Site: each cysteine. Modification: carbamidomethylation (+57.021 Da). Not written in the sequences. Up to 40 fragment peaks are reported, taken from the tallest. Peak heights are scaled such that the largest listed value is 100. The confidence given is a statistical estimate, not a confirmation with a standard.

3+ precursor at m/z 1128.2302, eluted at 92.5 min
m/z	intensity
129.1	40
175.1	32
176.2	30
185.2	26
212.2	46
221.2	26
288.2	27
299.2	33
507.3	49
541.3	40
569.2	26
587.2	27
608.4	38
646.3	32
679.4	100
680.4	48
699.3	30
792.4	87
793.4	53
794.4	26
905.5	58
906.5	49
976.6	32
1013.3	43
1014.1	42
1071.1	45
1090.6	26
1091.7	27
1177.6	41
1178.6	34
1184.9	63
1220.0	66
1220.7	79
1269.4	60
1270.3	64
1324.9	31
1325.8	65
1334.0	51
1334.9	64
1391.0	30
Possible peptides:
#1 FTGPNSLEVALNDGGTEKVEFSNAIIATGSSTR | 0.90
Formula: C145H232N40O53 | Theoretical neutral mass: 3381.6688 Da | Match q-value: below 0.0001 | Protein: Dihydrolipoyl dehydrogenase (lpd, I7FX95) | Residues whose order the peaks leave open: F1-L7, A10-D13, G14-F21, G29-T32
Matched peaks: 175.1 y1, 221.2 a2, 288.2 b3-H2O, 507.3 y5, 587.2 b6-NH3, 608.4 y6, 679.4 y7, 680.4 y7 M+1, 699.3 b7-H2O, 792.4 y8, 793.4 y8 M+1, 905.5 y9, 976.6 y10, 1013.3 y20(2+), 1090.6 y11, 1177.6 y12, 1178.6 y12 M+1, 1220.0 y24(2+), 1269.4 y25(2+), 1324.9 y13 or y26-H2O(2+), 1334.0 y26(2+)

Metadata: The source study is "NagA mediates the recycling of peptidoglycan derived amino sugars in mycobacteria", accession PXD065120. Taxon: Mycolicibacterium smegmatis. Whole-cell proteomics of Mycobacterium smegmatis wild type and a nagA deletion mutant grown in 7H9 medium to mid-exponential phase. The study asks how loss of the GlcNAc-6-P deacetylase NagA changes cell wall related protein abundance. Digested with trypsin. Data were collected on Orbitrap Fusion. Fragment m/z values are accurate only to about 0.5.